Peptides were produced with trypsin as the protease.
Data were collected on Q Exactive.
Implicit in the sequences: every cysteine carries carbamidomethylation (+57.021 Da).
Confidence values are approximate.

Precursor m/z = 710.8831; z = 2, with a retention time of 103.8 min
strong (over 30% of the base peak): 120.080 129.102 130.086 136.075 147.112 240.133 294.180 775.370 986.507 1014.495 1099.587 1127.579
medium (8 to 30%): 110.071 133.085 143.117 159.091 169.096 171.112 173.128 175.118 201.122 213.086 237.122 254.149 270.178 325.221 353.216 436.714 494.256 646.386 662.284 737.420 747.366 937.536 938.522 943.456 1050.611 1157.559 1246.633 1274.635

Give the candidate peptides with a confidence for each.
RNDEFLPAALFK (secure)

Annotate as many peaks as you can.
120.080: Imm-F; 129.102: y1-H2O+; 130.086: y1-NH3+; 147.112: y1+; 169.096: internal PA; 240.133: internal PAA; 294.180: y2+; 353.216: internal LPAA; 436.714: b7++; 646.386: y6+; 662.284: b5+; 775.370: b6+; 943.456: b8+; 1014.495: b9+; 1099.587: a10+; 1127.579: b10+; 1246.633: y11-H2O+; 1274.635: b11+